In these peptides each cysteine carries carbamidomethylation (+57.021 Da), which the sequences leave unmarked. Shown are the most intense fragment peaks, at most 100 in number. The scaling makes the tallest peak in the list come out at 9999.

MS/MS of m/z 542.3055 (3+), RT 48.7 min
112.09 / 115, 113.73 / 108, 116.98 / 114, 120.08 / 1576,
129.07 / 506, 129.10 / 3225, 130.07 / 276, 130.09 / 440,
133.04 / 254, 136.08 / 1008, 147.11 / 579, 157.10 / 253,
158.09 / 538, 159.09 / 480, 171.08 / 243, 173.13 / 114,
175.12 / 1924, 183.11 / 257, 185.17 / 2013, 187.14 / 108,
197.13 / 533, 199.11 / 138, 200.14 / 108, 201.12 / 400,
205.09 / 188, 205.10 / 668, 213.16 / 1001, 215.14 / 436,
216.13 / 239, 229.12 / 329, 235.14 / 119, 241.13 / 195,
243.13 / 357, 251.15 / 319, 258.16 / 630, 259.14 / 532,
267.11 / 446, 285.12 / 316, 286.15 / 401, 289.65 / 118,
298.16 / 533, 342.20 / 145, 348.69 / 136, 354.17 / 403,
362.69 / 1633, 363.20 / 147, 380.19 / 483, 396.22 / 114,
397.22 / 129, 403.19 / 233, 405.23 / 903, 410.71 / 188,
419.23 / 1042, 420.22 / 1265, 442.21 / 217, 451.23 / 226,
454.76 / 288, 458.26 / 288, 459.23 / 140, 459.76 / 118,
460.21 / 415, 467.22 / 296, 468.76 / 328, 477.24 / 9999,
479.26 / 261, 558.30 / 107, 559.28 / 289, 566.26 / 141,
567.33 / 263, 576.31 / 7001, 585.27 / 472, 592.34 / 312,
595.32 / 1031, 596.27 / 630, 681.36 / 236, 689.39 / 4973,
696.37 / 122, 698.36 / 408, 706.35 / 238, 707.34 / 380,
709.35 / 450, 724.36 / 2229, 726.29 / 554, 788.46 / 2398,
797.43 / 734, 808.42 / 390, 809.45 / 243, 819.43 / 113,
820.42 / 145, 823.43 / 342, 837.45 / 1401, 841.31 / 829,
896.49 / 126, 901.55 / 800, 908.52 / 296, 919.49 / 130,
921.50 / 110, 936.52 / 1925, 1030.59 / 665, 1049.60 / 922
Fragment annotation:
175.12 → y(1)
363.20 → y(3)
420.22 → y(4)
477.24 → y(5)
576.31 → y(6)
689.39 → y(7)
788.46 → y(8)
901.55 → y(9)
1030.59 → y(10)
216.13 → b(2)
458.26 → b(4)
595.32 → b(5)
298.16 → b(5)^2
724.36 → b(6)
362.69 → b(6)^2
837.45 → b(7)
419.23 → b(7)^2
936.52 → b(8)
468.76 → b(8)^2
1049.60 → b(9)
158.09 → y(1)-NH3
259.14 → y(2)-NH3
403.19 → y(4)-NH3
459.23 → y(5)-H2O
460.21 → y(5)-NH3
558.30 → y(6)-H2O
559.28 → y(6)-NH3
199.11 → b(2)-NH3
289.65 → b(5)-NH3^2
706.35 → b(6)-H2O
707.34 → b(6)-NH3
354.17 → b(6)-NH3^2
819.43 → b(7)-H2O
820.42 → b(7)-NH3
410.71 → b(7)-NH3^2
919.49 → b(8)-NH3
459.76 → b(8)-H2O^2
567.33 → a(5)
696.37 → a(6)
809.45 → a(7)
908.52 → a(8)
129.10 → internal VG-CO
157.10 → internal VG
185.17 → internal IV-CO
213.16 → internal IV
215.14 → internal EI-CO
243.13 → internal EI
251.15 → internal IH
267.11 → internal HE
342.20 → internal EIV
380.19 → internal EIH
467.22 → internal SEIH
479.26 → internal HEIV
112.09 → immonium R-NH3
Proposed peptide: KSEIHEIVLVGGSTR (secure, 99%)
Error: +0.2 ppm; Intensity explained: 76%; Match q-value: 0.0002; Measured neutral mass: 1623.895 Da

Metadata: The digest was prepared with trypsin. Spectra from Q Exactive.